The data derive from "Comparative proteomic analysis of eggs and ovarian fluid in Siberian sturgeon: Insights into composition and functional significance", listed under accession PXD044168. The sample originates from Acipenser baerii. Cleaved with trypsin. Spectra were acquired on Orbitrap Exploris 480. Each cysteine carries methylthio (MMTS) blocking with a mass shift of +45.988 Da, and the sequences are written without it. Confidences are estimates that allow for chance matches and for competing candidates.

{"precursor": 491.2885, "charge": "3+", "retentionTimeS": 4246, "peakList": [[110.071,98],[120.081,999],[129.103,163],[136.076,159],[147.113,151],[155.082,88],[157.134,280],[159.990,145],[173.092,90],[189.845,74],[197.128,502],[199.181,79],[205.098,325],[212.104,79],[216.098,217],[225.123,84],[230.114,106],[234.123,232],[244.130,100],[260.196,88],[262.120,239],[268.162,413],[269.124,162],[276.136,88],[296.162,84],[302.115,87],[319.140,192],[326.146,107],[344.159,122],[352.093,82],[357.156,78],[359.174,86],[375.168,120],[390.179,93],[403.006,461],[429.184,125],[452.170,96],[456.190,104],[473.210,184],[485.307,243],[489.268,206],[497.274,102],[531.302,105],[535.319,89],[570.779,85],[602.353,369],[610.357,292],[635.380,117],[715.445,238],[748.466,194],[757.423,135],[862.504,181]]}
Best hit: KDPVGLFLLDNIK
Chance of being right: 99%
Mods: none
Chemical formula: C69H114N16O19
Calculated monoisotopic mass: 1470.8446 Da
Share of listed intensity explained: 30%
Backbone bonds with an ion: 8 of 12
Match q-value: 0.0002
Protein: Plasma retinol-binding protein II (rbp4b, A0AAD8D6J7)
Position in protein: 46-58
Observed mass: 1470.844 Da
Order not fixed by the main ion series: K1-D2, P3-G5, D10-N11
Fragment ions: 120.081 [imm. F], 602.353 [y5], 610.357 [b6], 489.268 [y4], 862.504 [y7], 129.103 [y1-H2O], 147.113 [y1], 757.423 [b7], 497.274 [b5], 244.130 [b2], 260.196 [y2]